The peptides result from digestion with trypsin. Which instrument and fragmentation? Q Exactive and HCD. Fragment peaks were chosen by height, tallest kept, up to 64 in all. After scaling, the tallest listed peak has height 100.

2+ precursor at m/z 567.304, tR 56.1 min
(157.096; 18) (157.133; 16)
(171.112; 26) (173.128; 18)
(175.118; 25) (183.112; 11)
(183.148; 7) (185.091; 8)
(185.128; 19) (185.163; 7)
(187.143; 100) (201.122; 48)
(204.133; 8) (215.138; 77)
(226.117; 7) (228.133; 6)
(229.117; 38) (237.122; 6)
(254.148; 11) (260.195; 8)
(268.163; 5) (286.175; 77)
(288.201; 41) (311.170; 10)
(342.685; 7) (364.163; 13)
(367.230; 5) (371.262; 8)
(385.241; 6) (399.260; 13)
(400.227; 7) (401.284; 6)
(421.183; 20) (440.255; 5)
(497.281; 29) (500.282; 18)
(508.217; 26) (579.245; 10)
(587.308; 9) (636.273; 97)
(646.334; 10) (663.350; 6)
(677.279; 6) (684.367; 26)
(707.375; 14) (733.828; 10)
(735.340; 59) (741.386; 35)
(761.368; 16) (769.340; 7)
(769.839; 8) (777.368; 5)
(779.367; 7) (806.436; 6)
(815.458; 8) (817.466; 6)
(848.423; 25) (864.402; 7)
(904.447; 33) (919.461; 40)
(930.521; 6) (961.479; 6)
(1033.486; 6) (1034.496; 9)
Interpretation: TLALVGASGC[Carbamidomethyl]GK, 0.99
PTMs: carbamidomethylation on C10
Formula: C47H84N14O16S
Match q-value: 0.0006
Peak assignments: 204.133 -> y2 +GK, 364.163 -> y3 +C[Carbamidomethyl], 421.183 -> y4 +G, 508.217 -> y5 +S, 636.273 -> y7 +GA, 735.340 -> y8 +V, 848.423 -> y9 +L, 919.461 -> y10 +A, 215.138 -> b2 +TL, 286.175 -> b3 +A, 399.260 -> b4 +L, 268.163 -> b3-H2O, 187.143 -> a2, 371.262 -> a4, 157.096 -> int. VG, 157.133 -> int. LA-CO, 185.128 -> int. LA, 228.133 -> int. VGA